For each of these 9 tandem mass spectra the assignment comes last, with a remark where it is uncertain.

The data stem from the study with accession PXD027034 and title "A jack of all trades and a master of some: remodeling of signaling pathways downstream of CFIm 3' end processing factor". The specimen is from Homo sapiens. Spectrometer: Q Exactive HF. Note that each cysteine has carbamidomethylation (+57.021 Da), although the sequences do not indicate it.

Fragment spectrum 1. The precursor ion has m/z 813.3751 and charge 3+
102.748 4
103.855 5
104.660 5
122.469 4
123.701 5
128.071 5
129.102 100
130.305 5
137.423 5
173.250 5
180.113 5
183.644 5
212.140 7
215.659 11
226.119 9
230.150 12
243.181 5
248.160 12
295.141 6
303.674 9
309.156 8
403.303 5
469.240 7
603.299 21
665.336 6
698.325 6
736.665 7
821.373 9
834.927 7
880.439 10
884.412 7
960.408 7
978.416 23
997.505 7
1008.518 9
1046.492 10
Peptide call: unidentified

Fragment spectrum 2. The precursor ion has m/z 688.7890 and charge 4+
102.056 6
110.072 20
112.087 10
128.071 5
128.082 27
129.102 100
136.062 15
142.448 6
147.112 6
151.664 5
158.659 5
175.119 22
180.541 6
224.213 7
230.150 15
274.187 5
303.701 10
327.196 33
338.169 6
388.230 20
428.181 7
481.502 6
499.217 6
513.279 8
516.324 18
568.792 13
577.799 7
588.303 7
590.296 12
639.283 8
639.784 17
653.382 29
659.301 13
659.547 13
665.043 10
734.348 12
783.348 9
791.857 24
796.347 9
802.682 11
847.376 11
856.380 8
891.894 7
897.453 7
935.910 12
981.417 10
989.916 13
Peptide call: no confident match

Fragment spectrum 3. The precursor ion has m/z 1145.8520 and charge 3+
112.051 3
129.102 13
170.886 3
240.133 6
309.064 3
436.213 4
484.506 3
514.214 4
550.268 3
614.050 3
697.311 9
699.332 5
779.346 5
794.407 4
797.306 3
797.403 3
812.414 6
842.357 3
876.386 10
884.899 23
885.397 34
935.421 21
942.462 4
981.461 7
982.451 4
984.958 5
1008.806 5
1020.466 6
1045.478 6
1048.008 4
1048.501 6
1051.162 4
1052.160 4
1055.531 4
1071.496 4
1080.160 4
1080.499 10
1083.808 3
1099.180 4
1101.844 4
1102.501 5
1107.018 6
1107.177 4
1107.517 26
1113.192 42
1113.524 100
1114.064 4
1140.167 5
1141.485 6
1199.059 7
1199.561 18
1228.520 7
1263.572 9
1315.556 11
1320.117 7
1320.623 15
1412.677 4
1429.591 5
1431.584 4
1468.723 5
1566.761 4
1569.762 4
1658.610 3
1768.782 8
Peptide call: no confident match

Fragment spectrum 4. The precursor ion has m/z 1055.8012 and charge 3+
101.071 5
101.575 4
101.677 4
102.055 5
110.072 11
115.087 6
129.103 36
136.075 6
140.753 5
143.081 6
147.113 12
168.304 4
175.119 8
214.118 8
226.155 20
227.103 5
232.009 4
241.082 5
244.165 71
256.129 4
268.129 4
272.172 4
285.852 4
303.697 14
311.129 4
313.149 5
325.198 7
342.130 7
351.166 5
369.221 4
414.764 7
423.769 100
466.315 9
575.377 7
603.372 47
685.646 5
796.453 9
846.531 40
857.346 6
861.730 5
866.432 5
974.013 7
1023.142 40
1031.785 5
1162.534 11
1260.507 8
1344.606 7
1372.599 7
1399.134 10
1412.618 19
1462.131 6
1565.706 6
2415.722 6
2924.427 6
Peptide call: unassigned

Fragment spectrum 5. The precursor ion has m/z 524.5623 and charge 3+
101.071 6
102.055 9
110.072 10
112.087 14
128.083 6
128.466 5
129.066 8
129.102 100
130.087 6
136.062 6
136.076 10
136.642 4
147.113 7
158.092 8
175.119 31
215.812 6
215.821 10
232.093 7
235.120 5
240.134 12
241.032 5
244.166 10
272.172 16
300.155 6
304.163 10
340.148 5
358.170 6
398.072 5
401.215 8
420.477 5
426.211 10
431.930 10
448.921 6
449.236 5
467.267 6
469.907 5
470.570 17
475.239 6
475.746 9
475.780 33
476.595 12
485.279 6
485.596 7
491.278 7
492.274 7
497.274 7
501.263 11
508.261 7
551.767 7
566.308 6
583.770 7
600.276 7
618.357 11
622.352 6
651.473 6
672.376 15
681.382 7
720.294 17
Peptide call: unassigned

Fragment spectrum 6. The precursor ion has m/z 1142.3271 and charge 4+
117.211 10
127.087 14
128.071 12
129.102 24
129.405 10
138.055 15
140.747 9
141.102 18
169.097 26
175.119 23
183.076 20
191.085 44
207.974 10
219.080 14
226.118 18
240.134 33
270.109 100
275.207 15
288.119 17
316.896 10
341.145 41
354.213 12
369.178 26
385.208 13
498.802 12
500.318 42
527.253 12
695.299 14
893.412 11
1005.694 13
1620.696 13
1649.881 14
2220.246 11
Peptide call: no reliable match

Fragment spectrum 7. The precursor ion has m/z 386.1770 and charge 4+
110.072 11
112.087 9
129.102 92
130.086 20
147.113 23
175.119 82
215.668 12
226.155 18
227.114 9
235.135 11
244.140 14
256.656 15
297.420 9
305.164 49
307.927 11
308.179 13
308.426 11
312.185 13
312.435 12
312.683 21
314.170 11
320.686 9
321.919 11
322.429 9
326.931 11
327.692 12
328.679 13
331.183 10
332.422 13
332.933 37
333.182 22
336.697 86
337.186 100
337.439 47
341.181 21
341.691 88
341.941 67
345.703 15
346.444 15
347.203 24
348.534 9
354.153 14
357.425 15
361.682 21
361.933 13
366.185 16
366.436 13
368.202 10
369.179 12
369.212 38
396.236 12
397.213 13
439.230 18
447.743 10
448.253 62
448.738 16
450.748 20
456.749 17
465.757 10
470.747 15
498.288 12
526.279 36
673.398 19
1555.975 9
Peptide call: no reliable match

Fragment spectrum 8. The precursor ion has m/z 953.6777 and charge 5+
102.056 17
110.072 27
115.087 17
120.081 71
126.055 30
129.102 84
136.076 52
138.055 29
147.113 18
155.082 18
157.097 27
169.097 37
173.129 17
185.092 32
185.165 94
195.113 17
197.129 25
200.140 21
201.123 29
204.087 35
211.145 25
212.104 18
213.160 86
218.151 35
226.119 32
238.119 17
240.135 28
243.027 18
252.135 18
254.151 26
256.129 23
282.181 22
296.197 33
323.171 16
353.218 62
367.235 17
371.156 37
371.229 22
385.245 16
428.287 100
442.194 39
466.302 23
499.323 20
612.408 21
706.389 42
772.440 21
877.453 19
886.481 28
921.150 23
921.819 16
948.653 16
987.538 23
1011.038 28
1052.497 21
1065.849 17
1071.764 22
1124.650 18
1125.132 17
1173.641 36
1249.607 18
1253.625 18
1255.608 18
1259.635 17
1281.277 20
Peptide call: not identified

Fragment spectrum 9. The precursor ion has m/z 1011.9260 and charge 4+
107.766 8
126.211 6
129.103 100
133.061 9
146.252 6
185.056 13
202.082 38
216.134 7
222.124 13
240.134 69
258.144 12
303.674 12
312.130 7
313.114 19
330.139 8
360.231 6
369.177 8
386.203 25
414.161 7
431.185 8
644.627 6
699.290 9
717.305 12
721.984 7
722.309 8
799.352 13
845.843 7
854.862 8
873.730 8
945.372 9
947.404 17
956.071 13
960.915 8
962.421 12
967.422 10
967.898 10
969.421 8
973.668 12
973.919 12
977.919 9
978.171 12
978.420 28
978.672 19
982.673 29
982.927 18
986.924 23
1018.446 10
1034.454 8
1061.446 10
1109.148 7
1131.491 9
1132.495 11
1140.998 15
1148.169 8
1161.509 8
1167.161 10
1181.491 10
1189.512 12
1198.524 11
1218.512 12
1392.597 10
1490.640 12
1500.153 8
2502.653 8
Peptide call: no reliable match